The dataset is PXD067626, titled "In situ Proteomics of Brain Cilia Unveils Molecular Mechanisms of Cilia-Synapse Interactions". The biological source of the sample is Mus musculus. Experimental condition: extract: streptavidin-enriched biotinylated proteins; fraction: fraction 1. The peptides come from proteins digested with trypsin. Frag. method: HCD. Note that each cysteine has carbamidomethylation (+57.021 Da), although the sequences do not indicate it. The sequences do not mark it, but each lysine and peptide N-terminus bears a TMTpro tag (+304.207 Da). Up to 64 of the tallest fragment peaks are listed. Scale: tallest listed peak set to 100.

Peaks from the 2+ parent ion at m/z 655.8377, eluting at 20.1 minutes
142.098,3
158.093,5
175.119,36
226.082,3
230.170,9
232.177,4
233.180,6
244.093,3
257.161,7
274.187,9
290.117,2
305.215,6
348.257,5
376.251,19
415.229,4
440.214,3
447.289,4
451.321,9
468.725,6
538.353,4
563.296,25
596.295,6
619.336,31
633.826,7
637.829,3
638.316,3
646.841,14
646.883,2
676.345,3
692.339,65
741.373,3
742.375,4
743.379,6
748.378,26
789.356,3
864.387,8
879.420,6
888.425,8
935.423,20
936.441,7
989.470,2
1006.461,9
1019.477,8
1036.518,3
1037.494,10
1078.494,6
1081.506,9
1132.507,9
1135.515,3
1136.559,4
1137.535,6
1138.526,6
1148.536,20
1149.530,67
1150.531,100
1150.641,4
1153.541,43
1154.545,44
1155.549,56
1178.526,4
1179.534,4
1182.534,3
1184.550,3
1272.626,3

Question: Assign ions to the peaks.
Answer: 158.093 (y(1)-NH3), 175.119 (y(1)), 244.093 (int(AGD)), 257.161 (y(2)-NH3), 274.187 (y(2)), 290.117 (int(MGT)), 305.215 (tag ion), 348.257 (a(1)), 376.251 (b(1)), 415.229 (y(4)-NH3), 447.289 (b(2)), 563.296 (y(5)), 619.336 (b(4)), 692.339 (y(6)), 748.378 (b(5)), 789.356 (y(7)-H2O), 864.387 (y(8)), 879.420 (b(6)), 935.423 (y(9)), 936.441 (b(7)), 1019.477 (b(8)-H2O), 1037.494 (b(8)), 1136.559 (b(9))

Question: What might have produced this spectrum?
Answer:
1. AAGDEMGTVR (0.99)

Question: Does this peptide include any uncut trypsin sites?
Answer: Count: 0.

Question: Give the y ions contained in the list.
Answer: y1, y2, y5, y6, y8 and y9.